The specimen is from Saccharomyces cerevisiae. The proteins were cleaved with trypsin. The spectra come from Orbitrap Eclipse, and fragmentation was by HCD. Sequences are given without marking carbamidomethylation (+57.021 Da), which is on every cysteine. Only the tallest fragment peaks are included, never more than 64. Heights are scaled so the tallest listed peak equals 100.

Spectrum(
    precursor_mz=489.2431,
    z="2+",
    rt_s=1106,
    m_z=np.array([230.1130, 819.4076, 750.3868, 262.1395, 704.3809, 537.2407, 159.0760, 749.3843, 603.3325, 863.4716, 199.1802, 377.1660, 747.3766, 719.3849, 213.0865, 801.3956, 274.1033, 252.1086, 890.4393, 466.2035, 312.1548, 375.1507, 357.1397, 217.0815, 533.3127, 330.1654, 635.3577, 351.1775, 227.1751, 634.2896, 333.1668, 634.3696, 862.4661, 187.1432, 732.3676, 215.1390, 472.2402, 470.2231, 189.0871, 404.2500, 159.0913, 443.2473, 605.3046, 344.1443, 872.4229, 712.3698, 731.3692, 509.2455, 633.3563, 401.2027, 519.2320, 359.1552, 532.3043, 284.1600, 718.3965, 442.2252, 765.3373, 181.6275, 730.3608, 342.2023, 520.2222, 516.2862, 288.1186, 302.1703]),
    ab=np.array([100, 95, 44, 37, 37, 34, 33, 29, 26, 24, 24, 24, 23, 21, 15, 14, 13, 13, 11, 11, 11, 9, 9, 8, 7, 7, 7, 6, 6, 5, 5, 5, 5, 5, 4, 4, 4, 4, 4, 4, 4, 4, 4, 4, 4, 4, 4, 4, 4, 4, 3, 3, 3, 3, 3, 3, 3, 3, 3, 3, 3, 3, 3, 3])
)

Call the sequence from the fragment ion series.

The precursor sits at m/z 489.2431 with charge 2+, so the neutral mass is 976.472 Da.

Here is the y series, read from the C-terminus and starting from water plus a proton (19.018):
y2 262.1395: +243.1217 = a gap (could be D + K, or R + S, in either order)
y3 377.1660: +115.0265 = D
y5 603.3325: +226.1665 = tentatively L/I + L/I
y6 704.3809: +101.0484 = T
y7 819.4076: +115.0267 = D
y8 890.4393: +71.0317 = A
Gap from the last y ion to MH+: 87.04 = S

Reading from the N-terminal end, the b series starts at a proton (1.007):
b2 159.0760: +158.0687 = a gap (could be A + S, or G + T, in either order)
b3 274.1033: +115.0273 = D
b4 375.1507: +101.0474 = T

Sequence with mass gaps: SADT(226.1665 Da)D(243.1217 Da).

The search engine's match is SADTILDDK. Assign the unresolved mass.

226.1665: IL, 226.168 by calculation
243.1217: DK, 243.122 by calculation
Total: 976.471 Da calculated, 976.472 Da from the precursor.

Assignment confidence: confident
Labelled peaks:
y2	262.1395
y3	377.1660
y5	603.3325
y5(2+)	302.1703
y6	704.3809
y7	819.4076
y8	890.4393
b2	159.0760
b3	274.1033
b4	375.1507
y3-H2O	359.1552
y4-H2O	472.2402
y7-H2O	801.3956
y7-H2O(2+)	401.2027
b4-H2O	357.1397
b5-H2O	470.2231
int ADT	288.1186
int DTI-H2O	312.1548
int DTI	330.1654
int ILD	342.2023
int LDD	344.1443
int DTIL	443.2473